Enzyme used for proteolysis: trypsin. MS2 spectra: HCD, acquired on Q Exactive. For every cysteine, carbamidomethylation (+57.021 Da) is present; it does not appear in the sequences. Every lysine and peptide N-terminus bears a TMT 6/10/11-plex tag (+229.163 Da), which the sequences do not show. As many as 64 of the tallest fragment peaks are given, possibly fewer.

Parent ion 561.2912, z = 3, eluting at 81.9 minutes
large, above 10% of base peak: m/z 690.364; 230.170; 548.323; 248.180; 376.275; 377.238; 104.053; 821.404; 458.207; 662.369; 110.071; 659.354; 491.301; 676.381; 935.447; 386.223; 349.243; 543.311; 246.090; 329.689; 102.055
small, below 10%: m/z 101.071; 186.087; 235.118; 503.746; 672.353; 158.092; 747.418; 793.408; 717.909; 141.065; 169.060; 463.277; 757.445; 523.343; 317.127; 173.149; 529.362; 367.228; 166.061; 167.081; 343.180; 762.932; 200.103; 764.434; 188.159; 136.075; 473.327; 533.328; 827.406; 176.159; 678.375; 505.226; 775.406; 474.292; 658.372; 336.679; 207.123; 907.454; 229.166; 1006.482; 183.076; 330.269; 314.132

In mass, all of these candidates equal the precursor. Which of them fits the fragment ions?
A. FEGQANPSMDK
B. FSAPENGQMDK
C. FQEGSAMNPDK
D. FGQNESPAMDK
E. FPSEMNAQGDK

Best fit: E

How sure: 99%
Marked peaks: y1 (376.275) | y2 (491.301) | y3 (548.323) | y4 (676.381) | y5 (747.418) | b1 (377.238) | b2 (474.292) | b4 (690.364) | b5 (821.404) | b6 (935.447) | b7 (1006.482) | y4-H2O (658.372) | y4-NH3 (659.354) | y4-H2O 2+ (329.689) | b3-H2O (543.311) | b4-H2O (672.353) | a1 (349.243) | a3 (533.328) | a4 (662.369) | a5 (793.408) | a6 (907.454) | NA-CO internal (158.092) | NA internal (186.087) | AQ internal (200.103) | MN internal (246.090) | PSE internal (314.132) | MNA internal (317.127) | immonium Q (101.071) | immonium E (102.055) | immonium M (104.053) | whole tag (230.170)